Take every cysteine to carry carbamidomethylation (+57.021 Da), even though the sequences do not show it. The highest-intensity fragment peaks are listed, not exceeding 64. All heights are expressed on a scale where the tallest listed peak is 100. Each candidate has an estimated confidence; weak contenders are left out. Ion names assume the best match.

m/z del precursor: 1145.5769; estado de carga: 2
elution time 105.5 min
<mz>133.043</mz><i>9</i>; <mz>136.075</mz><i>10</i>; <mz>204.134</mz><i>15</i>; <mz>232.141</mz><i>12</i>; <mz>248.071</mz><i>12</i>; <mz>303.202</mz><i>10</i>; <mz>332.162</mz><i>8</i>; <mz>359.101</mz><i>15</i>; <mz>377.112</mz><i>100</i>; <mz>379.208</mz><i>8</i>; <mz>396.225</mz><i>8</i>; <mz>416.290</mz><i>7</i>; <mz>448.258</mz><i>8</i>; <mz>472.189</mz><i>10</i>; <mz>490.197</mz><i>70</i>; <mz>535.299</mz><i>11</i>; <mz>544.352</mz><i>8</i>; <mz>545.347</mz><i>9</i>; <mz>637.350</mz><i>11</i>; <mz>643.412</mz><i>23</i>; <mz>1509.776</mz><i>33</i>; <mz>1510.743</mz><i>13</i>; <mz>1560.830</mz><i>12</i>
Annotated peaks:
mz,ion
133.04,a1
204.13,y2
248.07,b2
303.20,y3
359.10,b3-H2O
377.11,b3
416.29,y4
472.19,b4-H2O
490.20,b4
544.35,y5
643.41,y6
Candidates:
1) CSEILQTEDDLTEIVQLVGK (confidence 0.90)
PTMs: only the fixed ones
Formula: C97H164N24O37S
Calculated monoisotopic mass: 2289.1410 Da
Explained intensity: 67%
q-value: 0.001
Stretches of unproven order: C1-S2, L5-I14, G19-K20

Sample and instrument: The proteins packaged in purified particles of medusavirus, a large DNA virus from hot spring water that infects Acanthamoeba, were identified. A single shotgun proteomics run of the purified virions was acquired. Virions purified by sucrose gradient, lysed in 0.5% SDS at 65°C, TCA precipitated, reduced with DTT, alkylated with iodoacetamide, trypsin digested; nanoLC-MS/MS on EASY-nLC 1200 with Q Exactive Plus, Mascot search. Experimental condition: organism: Medusavirus; material: purified virus particles; extract: whole virion proteins, tryptic digest; genome: AP018495. The sample was digested using trypsin. Acquired on Q Exactive Plus.